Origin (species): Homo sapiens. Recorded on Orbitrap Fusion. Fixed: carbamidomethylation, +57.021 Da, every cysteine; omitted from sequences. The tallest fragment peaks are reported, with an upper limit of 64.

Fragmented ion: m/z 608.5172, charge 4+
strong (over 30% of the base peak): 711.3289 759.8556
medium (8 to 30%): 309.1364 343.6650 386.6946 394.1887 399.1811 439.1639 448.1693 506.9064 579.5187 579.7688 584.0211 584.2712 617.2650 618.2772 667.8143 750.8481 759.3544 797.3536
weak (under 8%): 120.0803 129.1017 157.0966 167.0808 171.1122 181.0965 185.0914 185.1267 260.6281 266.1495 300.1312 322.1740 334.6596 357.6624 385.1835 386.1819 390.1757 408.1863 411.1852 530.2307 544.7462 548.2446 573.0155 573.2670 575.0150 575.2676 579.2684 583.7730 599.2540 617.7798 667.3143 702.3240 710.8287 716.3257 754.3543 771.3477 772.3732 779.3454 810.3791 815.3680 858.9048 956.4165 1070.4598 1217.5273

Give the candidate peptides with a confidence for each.
ER(+10.01)DHS(+79.97)PTPSVFNSDEER(+10.01)YR(+10.01) - 99%

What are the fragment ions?
immonium F 120.0803; internal PS-28 157.0966; internal PS-18 167.0808; internal PS 185.0914; y1 185.1267; b5-98^2+ 309.1364; y4^2+ 322.1740; b6-98^2+ 357.6624; y5^2+ 386.6946; b7-98^2+ 408.1863; b3 411.1852; b7-18^2+ 448.1693; y12^3+ 506.9064; b4-18 530.2307; y8^2+ 544.7462; b4 548.2446; p-98^4+ 584.0211; p-98^4+ 13C 584.2712; b5-98 617.2650; y9^2+ 618.2772; y10^2+ 667.8143; y11-18^2+ 702.3240; y11^2+ 711.3289; y12-18^2+ 750.8481; y12^2+ 759.8556; y13^2+ 810.3791; b7-98 815.3680; y14^2+ 858.9048

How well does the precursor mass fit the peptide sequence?
Calculated m/z: 608.5168; error: +0.7 ppm.

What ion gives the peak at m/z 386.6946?
The signal at m/z 386.6946 is annotated y5^2+: the last 5 residues (EERYR), charge 2+.